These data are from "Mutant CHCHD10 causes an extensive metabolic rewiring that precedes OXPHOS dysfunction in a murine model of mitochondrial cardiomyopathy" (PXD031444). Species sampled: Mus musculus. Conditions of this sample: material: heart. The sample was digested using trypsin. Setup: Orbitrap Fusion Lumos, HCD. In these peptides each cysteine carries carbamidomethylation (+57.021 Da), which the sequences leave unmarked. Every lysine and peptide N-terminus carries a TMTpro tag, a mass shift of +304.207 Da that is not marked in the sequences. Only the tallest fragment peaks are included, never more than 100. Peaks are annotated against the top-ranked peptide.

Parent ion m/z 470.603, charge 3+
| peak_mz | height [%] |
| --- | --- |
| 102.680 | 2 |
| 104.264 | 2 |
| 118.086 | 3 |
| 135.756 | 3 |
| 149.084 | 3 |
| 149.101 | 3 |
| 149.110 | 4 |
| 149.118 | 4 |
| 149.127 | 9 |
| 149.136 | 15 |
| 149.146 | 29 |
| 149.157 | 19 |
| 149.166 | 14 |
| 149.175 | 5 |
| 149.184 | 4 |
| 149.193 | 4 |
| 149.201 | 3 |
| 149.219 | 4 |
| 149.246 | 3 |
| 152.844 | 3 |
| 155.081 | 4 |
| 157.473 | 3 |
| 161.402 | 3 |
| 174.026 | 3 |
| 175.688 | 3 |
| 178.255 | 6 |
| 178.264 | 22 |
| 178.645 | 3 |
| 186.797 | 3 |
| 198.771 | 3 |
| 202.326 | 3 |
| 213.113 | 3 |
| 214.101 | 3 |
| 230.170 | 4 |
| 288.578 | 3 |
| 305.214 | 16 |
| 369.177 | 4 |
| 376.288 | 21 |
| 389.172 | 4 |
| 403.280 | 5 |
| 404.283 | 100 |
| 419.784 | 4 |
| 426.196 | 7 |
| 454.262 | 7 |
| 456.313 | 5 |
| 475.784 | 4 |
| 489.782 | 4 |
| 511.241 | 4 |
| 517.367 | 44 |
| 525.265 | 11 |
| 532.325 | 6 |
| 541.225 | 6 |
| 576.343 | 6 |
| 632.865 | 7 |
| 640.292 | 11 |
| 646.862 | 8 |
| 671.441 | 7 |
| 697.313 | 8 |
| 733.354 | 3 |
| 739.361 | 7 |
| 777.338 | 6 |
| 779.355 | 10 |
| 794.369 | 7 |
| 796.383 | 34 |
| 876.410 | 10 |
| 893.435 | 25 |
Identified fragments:
118.086	y1
155.081	int(PG)
305.214	intact tag
376.288	a1
404.283	b1
517.367	b2
640.292	y6
671.441	b4
739.361	y7
779.355	y8-NH3
796.383	y8
876.410	y9-NH3
893.435	y9
Best candidate: VLPGVDALSNV + a sodium ion in place of a proton (+21.982 Da) (site open) (prob. 90%)
Measured neutral mass: 1408.787 Da